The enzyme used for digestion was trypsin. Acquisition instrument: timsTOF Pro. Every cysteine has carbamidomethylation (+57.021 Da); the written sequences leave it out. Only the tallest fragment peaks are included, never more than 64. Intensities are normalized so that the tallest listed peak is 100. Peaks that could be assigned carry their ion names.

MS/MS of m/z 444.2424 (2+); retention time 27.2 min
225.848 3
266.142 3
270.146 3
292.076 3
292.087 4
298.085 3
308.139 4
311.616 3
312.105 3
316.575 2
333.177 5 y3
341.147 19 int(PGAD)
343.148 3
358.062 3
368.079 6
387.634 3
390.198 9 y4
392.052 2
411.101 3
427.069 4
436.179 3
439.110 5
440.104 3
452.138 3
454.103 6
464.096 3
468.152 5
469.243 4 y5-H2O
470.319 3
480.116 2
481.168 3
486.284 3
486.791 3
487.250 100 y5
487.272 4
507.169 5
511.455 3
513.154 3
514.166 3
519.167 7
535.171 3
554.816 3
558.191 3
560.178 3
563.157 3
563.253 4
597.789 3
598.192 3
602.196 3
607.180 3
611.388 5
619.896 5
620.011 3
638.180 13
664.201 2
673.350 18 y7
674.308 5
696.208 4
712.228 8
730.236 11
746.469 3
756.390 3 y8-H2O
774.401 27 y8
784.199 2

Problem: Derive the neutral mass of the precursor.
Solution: 886.470 Da, i.e. (m/z − 1.00728) × 2.

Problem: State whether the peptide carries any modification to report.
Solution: No, there is none to report.

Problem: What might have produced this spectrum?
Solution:
1. ITSVPGADK | high, 99%

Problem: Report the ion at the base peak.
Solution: m/z 487.250 corresponds to y5, i.e. the last 5 residues (PGADK), charge 1+.